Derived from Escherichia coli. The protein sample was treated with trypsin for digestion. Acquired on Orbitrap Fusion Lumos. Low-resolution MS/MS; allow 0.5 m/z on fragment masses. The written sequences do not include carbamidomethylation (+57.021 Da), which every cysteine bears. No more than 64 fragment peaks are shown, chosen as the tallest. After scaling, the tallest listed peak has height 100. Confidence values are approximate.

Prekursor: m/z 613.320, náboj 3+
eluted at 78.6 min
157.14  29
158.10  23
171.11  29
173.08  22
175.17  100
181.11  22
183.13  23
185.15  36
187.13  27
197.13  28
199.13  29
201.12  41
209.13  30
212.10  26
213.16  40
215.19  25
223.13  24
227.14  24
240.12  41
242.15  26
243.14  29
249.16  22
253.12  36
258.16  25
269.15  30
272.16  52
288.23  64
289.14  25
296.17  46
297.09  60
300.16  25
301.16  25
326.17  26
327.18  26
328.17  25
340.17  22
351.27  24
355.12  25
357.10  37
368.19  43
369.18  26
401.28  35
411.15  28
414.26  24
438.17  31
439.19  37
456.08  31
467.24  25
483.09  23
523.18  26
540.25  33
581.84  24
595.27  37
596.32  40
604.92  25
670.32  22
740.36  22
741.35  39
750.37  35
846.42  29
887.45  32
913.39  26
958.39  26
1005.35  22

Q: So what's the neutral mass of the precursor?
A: 1836.938 Da, the result of (m/z minus 1.00728) times 3.

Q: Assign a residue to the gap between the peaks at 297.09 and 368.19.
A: The residue mass of alanine (A) is 71.04, which matches the gap of 71.10.

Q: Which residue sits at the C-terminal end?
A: That is arginine (R).

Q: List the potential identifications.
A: [-17.0265]-QGAGAVYLHAHHPDILR
Estimated probability: 99%

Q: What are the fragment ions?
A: y1 175.17, y2 288.23, y3 401.28, y3++ 201.12, y6 750.37, y7 887.45, y8 958.39, b3 240.12, b4 297.09, b5 368.19, b6 467.24, y1-H2O 157.14, a3 212.10, a4 269.15, a5 340.17

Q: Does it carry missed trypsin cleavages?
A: None present.

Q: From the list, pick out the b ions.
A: b3, b4, b5 and b6.

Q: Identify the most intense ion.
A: The ion at m/z 175.17 is y1, corresponding to the last residue (R), charge 1+.

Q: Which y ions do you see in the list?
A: y1, y2, y3, y6, y7 and y8.